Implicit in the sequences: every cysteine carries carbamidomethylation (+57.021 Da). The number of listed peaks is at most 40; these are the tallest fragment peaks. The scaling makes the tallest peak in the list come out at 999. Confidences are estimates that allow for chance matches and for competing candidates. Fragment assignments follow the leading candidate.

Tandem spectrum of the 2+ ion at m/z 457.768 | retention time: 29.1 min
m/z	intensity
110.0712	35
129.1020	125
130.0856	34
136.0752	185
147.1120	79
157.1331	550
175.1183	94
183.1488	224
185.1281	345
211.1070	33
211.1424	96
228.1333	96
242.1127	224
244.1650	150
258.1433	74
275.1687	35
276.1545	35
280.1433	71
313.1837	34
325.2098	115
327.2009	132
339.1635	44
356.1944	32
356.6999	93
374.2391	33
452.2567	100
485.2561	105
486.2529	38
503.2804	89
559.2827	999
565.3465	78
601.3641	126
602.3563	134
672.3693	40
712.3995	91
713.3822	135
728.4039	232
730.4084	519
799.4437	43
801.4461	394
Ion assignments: 147.1120 -> y1 +K, 275.1687 -> y2 +Q, 374.2391 -> y3 +V, 503.2804 -> y4 +Q[+0.9840], 602.3563 -> y5 +V, 730.4084 -> y6 +Q, 801.4461 -> y7 +A, 185.1281 -> b2 +LA, 313.1837 -> b3 +Q, 129.1020 -> y1-H2O, 130.0856 -> y1-NH3, 258.1433 -> y2-NH3, 486.2529 -> y4-NH3, 713.3822 -> y6-NH3, 157.1331 -> a2, 228.1333 -> int. QV
Match: LAQVQ[+0.9840]VQK
Est. probability: 0.65
Other candidates: LAQVQVQ[+0.9840]K, probability 0.35
Source protein: Exosome complex component 10 (EXOSC10, Q01780)
Protein positions: 726-733

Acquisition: Organism: Homo sapiens. enzyme=trypsin. MS/MS fragmentation: HCD.